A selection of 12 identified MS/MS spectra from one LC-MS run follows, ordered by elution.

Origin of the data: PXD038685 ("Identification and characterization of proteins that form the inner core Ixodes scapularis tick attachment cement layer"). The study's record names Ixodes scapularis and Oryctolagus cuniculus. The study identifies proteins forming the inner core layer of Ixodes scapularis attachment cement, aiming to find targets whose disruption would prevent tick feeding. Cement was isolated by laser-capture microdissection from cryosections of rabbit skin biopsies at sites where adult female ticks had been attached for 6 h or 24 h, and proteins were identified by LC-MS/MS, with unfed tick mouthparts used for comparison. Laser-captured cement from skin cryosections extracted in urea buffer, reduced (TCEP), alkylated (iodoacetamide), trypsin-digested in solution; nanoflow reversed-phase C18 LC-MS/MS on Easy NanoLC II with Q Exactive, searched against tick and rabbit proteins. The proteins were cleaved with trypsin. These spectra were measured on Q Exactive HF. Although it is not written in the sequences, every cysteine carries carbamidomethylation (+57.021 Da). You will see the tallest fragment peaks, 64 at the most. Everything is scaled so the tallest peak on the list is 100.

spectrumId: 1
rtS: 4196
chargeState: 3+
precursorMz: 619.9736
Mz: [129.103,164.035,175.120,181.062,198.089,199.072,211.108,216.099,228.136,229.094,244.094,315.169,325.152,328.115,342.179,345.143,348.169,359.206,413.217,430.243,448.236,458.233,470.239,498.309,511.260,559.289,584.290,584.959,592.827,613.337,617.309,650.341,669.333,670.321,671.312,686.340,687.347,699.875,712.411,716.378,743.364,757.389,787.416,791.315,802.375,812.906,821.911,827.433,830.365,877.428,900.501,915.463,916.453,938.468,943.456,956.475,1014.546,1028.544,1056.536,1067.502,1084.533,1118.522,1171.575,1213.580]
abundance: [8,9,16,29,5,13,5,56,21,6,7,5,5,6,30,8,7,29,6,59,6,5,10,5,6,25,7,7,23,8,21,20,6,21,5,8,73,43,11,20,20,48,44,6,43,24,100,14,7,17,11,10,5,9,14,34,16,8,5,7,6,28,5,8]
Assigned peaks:
- y1, 175.120
- b2-H2O, 198.089
- b2-NH3, 199.072
- b2, 216.099
- internal DQ, 244.094
- b3-NH3, 328.115
- y3-NH3, 342.179
- b3, 345.143
- y3, 359.206
- y4-NH3, 413.217
- y4, 430.243
- y8++, 458.233
- internal DRLI, 498.309
- y5, 559.289
- y10++, 592.827
- y11++, 650.341
- y6-H2O, 669.333
- y6-NH3, 670.321
- y6, 687.347
- y12++, 699.875
- y13++, 757.389
- y7, 802.375
- y14-H2O++, 812.906
- y14++, 821.911
- b7, 830.365
- y15-NH3++, 877.428
- y8, 915.463
- b8, 943.456
- y9, 1028.544
- b9, 1056.536
- b10, 1171.575
Best candidate: SQEDVDRLIDQEAPSR (firm, 99%)
Explained intensity: 64%; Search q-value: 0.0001; Order not shown by the fragments: S1-Q2, P14-S15

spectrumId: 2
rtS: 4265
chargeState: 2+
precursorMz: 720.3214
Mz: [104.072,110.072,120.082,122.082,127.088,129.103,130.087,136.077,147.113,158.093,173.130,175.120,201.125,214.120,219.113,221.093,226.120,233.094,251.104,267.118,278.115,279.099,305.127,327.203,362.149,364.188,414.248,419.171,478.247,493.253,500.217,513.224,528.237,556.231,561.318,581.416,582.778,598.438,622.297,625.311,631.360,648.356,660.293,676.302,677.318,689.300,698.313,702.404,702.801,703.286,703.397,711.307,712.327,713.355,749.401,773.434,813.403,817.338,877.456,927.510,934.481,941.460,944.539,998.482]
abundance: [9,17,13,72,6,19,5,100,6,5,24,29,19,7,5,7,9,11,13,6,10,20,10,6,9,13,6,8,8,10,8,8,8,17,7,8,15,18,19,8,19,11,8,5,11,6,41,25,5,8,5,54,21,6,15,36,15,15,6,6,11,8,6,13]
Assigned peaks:
- Imm-F, 120.082
- Imm-Y, 136.077
- y1-NH3, 158.093
- y1, 175.120
- a2, 251.104
- internal YGG, 278.115
- b2, 279.099
- y4-CH4SO, 414.248
- y4, 478.247
- y5-CH4SO, 561.318
- y5, 625.311
- y6-CH4SO, 648.356
- precursor-H2O++, 711.307
- y7-CH4SO, 749.401
- y7, 813.403
- y9-CH4SO, 877.456
- y10-CH4SO, 934.481
- y9, 941.460
- y10, 998.482
Best candidate: YDYGGATSFGM(ox)VR (firm, 99%)
Explained intensity: 37%; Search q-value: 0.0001; Order not shown by the fragments: Y1-D2, G5-A6, T7-S8, G10-V12

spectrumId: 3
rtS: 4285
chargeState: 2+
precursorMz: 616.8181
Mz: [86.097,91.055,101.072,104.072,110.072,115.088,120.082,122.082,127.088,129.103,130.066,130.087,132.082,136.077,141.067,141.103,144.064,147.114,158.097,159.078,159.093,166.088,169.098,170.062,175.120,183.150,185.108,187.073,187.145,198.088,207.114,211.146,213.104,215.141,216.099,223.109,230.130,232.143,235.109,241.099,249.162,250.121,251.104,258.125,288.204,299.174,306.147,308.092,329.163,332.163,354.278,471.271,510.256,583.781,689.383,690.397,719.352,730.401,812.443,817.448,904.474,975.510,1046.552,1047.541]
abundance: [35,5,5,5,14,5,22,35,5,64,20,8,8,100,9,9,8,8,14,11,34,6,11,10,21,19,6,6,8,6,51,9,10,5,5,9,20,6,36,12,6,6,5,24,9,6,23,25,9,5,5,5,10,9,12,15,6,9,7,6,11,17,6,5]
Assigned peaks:
- Imm-L/I, 86.097
- Imm-Q, 101.072
- Imm-W, 159.093
- y1, 175.120
- a2, 230.130
- b2, 258.125
- y2, 288.204
- b3, 329.163
- y5, 689.383
- y6, 817.448
- y7, 904.474
- y8, 975.510
- y9, 1046.552
Best candidate: WAASQCQILR (firm, 99%)
Explained intensity: 23%; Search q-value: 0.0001; Order not shown by the fragments: C6-I8

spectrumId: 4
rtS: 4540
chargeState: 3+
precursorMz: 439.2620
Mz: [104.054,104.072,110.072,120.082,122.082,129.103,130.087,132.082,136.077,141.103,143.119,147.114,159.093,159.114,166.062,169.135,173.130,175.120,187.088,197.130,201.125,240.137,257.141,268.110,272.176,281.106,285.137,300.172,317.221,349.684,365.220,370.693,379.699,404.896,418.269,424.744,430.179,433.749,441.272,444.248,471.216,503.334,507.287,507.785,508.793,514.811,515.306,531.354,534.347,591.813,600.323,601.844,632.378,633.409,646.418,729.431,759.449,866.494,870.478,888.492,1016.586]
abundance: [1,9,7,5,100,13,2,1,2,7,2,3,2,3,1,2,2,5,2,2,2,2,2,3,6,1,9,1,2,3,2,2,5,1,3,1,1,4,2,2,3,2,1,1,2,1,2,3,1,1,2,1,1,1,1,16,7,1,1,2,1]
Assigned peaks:
- Imm-M, 104.054
- y1-H2O, 129.103
- y1-NH3, 130.087
- y1, 147.114
- y3++, 159.114
- a2, 173.130
- b2, 201.125
- y3, 317.221
- y4, 418.269
- y9++, 508.793
- y5, 531.354
- y11++, 601.844
- y7, 759.449
- y8-H2O, 870.478
- y8, 888.492
- y9, 1016.586
Best candidate: ISVKEPMLTGIK (good, 90%)
Explained intensity: 18%; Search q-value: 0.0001; Order not shown by the fragments: P6-M7, G10-I11

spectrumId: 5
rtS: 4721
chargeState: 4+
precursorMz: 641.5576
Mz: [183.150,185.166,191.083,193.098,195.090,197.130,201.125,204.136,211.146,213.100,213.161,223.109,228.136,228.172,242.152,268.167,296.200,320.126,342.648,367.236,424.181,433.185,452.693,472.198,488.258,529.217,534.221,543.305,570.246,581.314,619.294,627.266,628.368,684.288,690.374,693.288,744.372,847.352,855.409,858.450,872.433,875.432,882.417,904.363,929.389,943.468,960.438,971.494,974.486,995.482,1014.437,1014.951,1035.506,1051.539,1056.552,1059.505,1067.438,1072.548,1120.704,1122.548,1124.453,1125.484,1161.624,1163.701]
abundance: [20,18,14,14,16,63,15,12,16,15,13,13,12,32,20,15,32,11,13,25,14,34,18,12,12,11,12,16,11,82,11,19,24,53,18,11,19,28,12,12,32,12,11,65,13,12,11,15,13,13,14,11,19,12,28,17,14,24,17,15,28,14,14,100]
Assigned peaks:
- y2-H2O, 195.090
- y2, 213.100
- internal AVG, 228.136
- b3, 242.152
- internal APV, 268.167
- internal PVV, 296.200
- y7++, 342.648
- internal APVV, 367.236
- y8++, 424.181
- y4, 433.185
- y9++, 452.693
- y10++, 534.221
- y5, 570.246
- y6, 627.266
- y7, 684.288
- y14++, 693.288
- y8, 847.352
- y9, 904.363
- y10, 1067.438
- y11, 1124.453
Best candidate: VAAPVVAVGHGGYGGFGYGYGGHGYGH (good, 90%)
Explained intensity: 34%; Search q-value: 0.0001; Order not shown by the fragments: V1-A3, P4-Y13, G14-F16, G24-Y25, G26-H27

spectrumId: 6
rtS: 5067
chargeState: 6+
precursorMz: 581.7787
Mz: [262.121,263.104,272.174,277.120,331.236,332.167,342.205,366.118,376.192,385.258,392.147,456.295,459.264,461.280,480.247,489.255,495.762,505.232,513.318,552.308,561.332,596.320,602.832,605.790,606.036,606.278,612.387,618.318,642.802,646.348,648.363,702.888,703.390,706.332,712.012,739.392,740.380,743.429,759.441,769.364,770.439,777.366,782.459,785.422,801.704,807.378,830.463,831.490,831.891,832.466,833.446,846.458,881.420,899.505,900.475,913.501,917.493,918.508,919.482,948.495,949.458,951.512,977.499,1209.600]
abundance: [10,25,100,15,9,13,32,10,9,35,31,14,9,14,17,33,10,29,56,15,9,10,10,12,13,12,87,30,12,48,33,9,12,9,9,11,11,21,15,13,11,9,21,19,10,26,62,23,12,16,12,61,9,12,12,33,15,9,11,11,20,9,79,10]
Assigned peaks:
- y3, 331.236
- b3, 342.205
- y5, 561.332
- b5, 618.318
- y6, 648.363
- y18+++, 712.012
- y20+++, 769.364
- y7, 785.422
- y21+++, 807.378
- y8, 948.495
- y16++, 949.458
- y10, 1209.600
Best candidate: IIDFEVDSFNGDHVHVGEHEFNYHSTEALK (good, 90%)
Explained intensity: 16%; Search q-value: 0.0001; Order not shown by the fragments: I1-D3, F4-E5, V6-F9, G11-D12, H13-V14, H15-E20, F21-N22, T26-E27, A28-K30

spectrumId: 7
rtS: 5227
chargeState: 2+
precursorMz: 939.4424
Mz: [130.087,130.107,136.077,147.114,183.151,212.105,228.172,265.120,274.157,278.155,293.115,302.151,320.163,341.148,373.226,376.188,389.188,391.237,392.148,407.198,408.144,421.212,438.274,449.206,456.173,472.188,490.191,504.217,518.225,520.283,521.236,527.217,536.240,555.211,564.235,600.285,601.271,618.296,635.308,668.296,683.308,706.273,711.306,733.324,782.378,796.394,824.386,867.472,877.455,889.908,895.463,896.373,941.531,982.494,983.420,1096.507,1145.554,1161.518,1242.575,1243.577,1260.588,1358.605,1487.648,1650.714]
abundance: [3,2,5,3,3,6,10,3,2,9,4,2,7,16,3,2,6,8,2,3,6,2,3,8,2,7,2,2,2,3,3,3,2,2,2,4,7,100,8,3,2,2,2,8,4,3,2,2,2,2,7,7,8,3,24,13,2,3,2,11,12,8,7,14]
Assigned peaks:
- y1-NH3, 130.087
- Imm-Y, 136.077
- y1, 147.114
- internal PN, 212.105
- b2, 228.172
- internal YE-CO, 265.120
- y2, 278.155
- internal YE, 293.115
- internal PNE, 341.148
- b3-H2O, 373.226
- internal DFL, 376.188
- y3-H2O, 389.188
- b3, 391.237
- internal EDF, 392.148
- y3, 407.198
- internal YED, 408.144
- internal KYE, 421.212
- internal DPNE, 456.173
- internal PNEM, 472.188
- y4-NH3, 504.217
- b4, 520.283
- internal KYED, 536.240
- internal YEDF, 555.211
- y5-H2O, 600.285
- y5-NH3, 601.271
- y5, 618.296
- b5, 635.308
- y6, 733.324
- b6, 782.378
- a7, 867.472
- b7-H2O, 877.455
- y14++, 889.908
- b7, 895.463
- b8, 982.494
- y8, 983.420
- y9, 1096.507
- b9, 1145.554
- b10-H2O, 1242.575
- y10, 1243.577
- b10, 1260.588
- y11, 1358.605
- y12, 1487.648
- y13, 1650.714
Best candidate: VKYEDFLSYDPNEMK (firm, 99%)
Explained intensity: 83%; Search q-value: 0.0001; Order not shown by the fragments: P11-N12

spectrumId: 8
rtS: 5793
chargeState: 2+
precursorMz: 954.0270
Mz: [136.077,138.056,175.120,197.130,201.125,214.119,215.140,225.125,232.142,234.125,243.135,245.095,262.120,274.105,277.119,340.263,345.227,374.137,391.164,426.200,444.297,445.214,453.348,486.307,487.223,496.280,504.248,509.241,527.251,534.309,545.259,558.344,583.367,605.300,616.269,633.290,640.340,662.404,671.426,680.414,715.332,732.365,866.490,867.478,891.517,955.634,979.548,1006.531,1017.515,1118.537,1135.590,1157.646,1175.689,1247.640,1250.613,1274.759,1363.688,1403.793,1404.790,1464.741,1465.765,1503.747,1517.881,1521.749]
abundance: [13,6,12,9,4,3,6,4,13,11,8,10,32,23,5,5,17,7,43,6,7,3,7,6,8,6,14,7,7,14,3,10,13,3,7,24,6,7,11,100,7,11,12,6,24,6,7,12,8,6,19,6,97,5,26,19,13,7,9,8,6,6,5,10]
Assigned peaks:
- internal VP, 197.130
- internal EL-CO, 215.140
- internal EL-H2O, 225.125
- a2, 234.125
- internal EL, 243.135
- b2-NH3, 245.095
- b2, 262.120
- internal FE, 277.119
- b3-NH3, 374.137
- b3, 391.164
- y4, 486.307
- b4-NH3, 487.223
- internal PVLGE, 496.280
- b4, 504.248
- internal PPPNK, 534.309
- y5, 583.367
- a5, 605.300
- b5-NH3, 616.269
- b5, 633.290
- y6, 680.414
- b6-NH3, 715.332
- b6, 732.365
- y8, 866.490
- y11, 1175.689
- y12, 1274.759
- y13, 1403.793
- y13 isotope, 1404.790
Best candidate: NFELEVPVLGEPPPNKK (firm, 99%)
Explained intensity: 59%; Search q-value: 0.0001; Order not shown by the fragments: N1-F2, P7-L9, G10-E11, P14-K17

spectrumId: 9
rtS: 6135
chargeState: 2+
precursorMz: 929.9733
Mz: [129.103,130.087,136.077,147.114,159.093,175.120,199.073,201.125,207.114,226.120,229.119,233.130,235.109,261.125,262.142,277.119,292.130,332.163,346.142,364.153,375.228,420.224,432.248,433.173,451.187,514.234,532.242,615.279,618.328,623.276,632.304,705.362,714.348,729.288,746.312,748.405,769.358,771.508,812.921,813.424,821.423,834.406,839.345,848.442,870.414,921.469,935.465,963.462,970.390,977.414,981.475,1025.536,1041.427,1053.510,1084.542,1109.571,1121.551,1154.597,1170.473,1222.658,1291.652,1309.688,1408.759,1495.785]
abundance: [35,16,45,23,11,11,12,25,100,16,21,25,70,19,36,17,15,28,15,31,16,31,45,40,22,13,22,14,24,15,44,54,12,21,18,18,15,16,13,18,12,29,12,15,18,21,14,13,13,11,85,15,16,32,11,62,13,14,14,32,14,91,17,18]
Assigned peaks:
- y1-H2O, 129.103
- y1-NH3, 130.087
- y1, 147.114
- Imm-W, 159.093
- internal SL, 201.125
- a2, 207.114
- internal LD, 229.119
- b2, 235.109
- y2, 262.142
- internal FE, 277.119
- b3-H2O, 346.142
- b3, 364.153
- y3, 375.228
- y4, 432.248
- b4-H2O, 433.173
- b4, 451.187
- b5-H2O, 532.242
- y5, 618.328
- y6, 705.362
- b12++, 714.348
- y13++, 748.405
- y14++, 812.921
- y14++ isotope, 813.424
- y7, 834.406
- y8-H2O, 963.462
- y8, 981.475
- b9, 1025.536
- y9, 1109.571
- y10, 1222.658
- y11, 1309.688
- y12, 1408.759
- y13, 1495.785
Best candidate: SFESVSLKFESWGLDK (firm, 99%)
Explained intensity: 64%; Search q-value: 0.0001; Order not shown by the fragments: S1-F2

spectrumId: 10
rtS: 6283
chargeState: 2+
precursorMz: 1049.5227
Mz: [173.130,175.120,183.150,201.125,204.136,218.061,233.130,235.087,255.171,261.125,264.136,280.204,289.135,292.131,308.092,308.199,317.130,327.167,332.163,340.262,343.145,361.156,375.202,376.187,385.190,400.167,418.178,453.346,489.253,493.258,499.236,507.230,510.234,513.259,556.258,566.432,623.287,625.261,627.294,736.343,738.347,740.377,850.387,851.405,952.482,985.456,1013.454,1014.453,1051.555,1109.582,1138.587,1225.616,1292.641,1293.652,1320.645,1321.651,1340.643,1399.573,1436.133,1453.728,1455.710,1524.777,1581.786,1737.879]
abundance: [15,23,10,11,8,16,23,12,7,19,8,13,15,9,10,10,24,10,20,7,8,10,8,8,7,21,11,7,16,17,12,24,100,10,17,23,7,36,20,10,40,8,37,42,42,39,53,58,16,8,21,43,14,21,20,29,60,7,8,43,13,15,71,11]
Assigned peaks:
- a2, 173.130
- y1, 175.120
- b2, 201.125
- internal CG, 218.061
- internal CGV, 317.130
- b3-H2O, 343.145
- b3, 361.156
- b4-H2O, 400.167
- b4, 418.178
- b5-H2O, 499.236
- y4, 510.234
- b6-H2O, 556.258
- y5, 625.261
- b7-H2O, 627.294
- y6, 738.347
- b8-H2O, 740.377
- y8, 952.482
- y9, 1051.555
- y10, 1138.587
- y11, 1225.616
- y12, 1340.643
- y13, 1453.728
- y14, 1524.777
- y15, 1581.786
- y17, 1737.879
Best candidate: SLCGVGALDSSVTLLDGYDR (good, 90%)
Explained intensity: 51%; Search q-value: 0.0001; Order not shown by the fragments: S1-L2, T13-L14, G17-D19

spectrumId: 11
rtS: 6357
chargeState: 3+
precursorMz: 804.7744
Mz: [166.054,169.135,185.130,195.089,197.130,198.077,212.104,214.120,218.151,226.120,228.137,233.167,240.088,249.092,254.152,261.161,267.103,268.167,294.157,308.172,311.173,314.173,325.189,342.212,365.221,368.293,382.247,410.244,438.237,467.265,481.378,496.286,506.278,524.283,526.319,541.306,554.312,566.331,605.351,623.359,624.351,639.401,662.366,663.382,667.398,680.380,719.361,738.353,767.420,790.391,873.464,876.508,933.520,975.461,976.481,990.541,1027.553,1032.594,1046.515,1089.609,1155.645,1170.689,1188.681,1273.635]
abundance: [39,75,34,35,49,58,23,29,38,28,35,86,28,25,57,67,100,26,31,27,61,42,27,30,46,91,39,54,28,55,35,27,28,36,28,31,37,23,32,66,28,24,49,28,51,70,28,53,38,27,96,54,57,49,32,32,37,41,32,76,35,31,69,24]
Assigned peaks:
- y2, 218.151
- a2, 233.167
- b2, 261.161
- y3, 365.221
- a5, 526.319
- b5, 554.312
- a6, 639.401
- b6, 667.398
- y13++, 767.420
- y15++, 873.464
Best candidate: LFVGHLPDGLRTEELQELFAK (good, 90%)
Explained intensity: 18%; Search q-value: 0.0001; Order not shown by the fragments: L1-F2, V3-H5, P7-D8, G9-L18, A20-K21

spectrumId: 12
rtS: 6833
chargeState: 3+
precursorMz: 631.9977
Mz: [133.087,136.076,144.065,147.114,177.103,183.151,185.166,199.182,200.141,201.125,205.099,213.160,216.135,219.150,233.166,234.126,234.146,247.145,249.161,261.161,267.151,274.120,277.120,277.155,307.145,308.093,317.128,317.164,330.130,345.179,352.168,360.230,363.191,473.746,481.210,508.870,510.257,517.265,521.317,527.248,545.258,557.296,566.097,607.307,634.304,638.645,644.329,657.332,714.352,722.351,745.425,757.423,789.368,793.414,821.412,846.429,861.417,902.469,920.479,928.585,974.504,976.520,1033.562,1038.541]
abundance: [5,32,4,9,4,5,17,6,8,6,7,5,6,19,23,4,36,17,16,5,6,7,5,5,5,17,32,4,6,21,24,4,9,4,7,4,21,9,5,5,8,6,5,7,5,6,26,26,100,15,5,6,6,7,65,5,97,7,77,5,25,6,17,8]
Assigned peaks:
- Imm-Y, 136.076
- y1, 147.114
- internal FG-CO, 177.103
- internal VI-CO, 185.166
- internal LS, 201.125
- internal FG, 205.099
- internal VI, 213.160
- y2-H2O, 216.135
- internal IF-CO, 233.166
- y2, 234.146
- a2, 249.161
- internal IF, 261.161
- internal FE, 277.120
- b2, 277.155
- internal DDV, 330.130
- y3-H2O, 345.179
- internal FGF, 352.168
- internal VIF, 360.230
- y3, 363.191
- internal GFFE, 481.210
- y4, 510.257
- b5, 607.307
- y11++, 644.329
- y5, 657.332
- y6, 714.352
- b6, 722.351
- a7, 793.414
- b7, 821.412
- y7, 861.417
- b8-H2O, 902.469
- b8, 920.479
- y8, 974.504
- b9, 1033.562
Best candidate: YLSKDDVVIFGFFESK (firm, 99%)
Explained intensity: 76%; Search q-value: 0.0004; Order not shown by the fragments: Y1-L2, S3-D5